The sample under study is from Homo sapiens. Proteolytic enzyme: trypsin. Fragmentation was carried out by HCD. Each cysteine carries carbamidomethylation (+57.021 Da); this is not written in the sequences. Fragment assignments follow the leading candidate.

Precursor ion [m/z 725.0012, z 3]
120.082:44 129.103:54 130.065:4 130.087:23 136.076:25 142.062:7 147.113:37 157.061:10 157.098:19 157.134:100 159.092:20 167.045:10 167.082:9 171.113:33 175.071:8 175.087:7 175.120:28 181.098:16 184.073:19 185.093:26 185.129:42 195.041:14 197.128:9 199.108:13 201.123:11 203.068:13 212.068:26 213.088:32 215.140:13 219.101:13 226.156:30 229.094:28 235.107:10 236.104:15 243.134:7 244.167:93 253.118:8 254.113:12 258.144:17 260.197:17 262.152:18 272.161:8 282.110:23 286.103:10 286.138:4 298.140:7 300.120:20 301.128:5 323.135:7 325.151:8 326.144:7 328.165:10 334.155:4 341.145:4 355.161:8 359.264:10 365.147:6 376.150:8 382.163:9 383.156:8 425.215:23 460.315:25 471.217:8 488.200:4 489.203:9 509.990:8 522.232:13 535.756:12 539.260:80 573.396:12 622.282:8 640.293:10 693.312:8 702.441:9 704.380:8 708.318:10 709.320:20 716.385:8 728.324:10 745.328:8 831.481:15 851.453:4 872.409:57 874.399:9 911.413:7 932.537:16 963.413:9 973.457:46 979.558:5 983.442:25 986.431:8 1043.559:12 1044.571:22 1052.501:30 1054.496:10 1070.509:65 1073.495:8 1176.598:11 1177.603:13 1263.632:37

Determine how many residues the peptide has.
The peptide has 20 residues.

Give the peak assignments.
[(175.12, "y1 +R"), (262.15, "y2 +S"), (425.22, "y3 +Y"), (539.26, "y4 +N"), (872.41, "y6 +FW"), (973.46, "y7 +T"), (1070.51, "y8 +P"), (535.76, "y8 2+"), (171.11, "b2 +LG"), (258.14, "b3 +S"), (522.23, "y4-NH3"), (708.32, "y5-NH3"), (1052.50, "y8-H2O"), (640.29, "b7-H2O"), (911.41, "b10-H2O"), (282.11, "SPD-H2O internal"), (300.12, "SPD internal"), (365.15, "NYS internal"), (488.20, "PDSTS internal"), (120.08, "F immonium"), (136.08, "Y immonium"), (159.09, "W immonium")]

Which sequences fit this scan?
LGSPDSTSPSSSPTFWNYSR
Assignment confidence: 0.99

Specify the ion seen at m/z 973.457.
That's y7 at m/z 973.457, in other words the last 7 residues (TFWNYSR), charge 1+.

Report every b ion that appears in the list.
b2 and b3.

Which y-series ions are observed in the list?
y1, y2, y3, y4, y6, y7 and y8.